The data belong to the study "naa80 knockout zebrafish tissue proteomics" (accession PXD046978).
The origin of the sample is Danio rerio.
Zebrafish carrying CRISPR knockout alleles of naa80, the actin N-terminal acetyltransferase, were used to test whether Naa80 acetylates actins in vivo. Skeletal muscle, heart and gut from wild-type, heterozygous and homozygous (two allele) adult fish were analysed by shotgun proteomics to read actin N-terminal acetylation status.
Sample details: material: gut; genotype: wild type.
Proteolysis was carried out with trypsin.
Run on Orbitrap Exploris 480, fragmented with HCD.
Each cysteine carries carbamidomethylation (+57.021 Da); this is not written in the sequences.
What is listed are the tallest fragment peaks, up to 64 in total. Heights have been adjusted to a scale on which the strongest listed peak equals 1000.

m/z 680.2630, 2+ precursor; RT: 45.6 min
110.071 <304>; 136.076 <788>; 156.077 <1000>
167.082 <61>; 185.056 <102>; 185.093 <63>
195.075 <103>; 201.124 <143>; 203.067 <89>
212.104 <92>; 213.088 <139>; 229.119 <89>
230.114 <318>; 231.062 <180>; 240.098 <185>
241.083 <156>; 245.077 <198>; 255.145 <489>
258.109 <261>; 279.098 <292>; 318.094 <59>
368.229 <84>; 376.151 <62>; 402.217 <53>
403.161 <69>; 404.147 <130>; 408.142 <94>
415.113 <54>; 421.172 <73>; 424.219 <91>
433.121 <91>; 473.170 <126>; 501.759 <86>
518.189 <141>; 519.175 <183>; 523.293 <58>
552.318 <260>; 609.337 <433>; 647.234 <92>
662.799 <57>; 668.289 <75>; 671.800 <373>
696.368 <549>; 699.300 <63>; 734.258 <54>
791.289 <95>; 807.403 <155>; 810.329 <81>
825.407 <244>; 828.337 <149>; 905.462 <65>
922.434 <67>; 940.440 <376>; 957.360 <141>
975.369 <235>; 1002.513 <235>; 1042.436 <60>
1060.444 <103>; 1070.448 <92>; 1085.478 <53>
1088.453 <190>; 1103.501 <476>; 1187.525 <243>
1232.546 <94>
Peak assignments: [(699.300, "y6"), (828.337, "y7 +E"), (1042.436, "y9 +DV"), (231.062, "b2 +DD"), (318.094, "b3 +S"), (433.121, "b4 +D"), (810.329, "y7-H2O"), (415.113, "b4-H2O"), (203.067, "a2"), (110.071, "immonium H")]
Rank 1: DDSDVEEGHDEL
Chance of being right: 85%
Chemical formula: C53H78N14O28 | Mass error: +0.3 ppm | Share of listed intensity explained: 10% | Cleavages seen: 5 of 11 | Cleavage: one end was not made by the enzyme | Order not fixed by the main ion series: E7-L12